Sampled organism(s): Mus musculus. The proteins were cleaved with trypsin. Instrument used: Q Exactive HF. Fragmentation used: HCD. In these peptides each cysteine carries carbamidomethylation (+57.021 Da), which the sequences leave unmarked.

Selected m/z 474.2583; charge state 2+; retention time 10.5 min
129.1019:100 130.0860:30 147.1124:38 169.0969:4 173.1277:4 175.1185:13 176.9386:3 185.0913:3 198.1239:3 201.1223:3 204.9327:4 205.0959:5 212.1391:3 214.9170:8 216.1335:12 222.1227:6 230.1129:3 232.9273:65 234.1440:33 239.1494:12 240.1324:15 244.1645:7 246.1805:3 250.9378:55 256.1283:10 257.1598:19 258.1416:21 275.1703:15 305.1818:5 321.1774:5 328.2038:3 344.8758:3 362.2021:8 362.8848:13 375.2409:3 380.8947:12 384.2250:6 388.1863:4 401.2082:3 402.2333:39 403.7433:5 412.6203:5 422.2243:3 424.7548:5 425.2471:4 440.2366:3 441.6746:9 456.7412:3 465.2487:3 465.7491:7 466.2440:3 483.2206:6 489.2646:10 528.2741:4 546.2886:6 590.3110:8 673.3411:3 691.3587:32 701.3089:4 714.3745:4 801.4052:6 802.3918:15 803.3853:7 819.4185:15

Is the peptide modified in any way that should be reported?
No.

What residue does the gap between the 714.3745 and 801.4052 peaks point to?
The interval measures 87.0307 and matches serine (S), residue mass 87.0320.

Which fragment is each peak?
147.11 (y1 +K) | 234.14 (y2 +S) | 305.18 (y3 +A) | 402.23 (y4 +P) | 489.26 (y5 +S) | 590.31 (y6 +T) | 691.36 (y7 +T) | 819.42 (y8 +Q) | 257.16 (b2 +KQ) | 546.29 (b5 +TTS) | 714.37 (b7 +PA) | 801.41 (b8 +S) | 401.21 (b8++) | 129.10 (y1-H2O) | 130.09 (y1-NH3) | 216.13 (y2-H2O) | 384.23 (y4-H2O) | 802.39 (y8-NH3) | 239.15 (b2-H2O) | 240.13 (b2-NH3) | 528.27 (b5-H2O) | 465.75 (precursor-NH3++) | 169.10 (int PA) | 185.09 (int SP) | 230.11 (int QT) | 256.13 (int SPA)

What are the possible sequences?
KQTTSPASK (0.99)

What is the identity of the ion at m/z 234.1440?
m/z 234.1440 corresponds to y2, i.e. the last 2 residues (SK), charge 1+.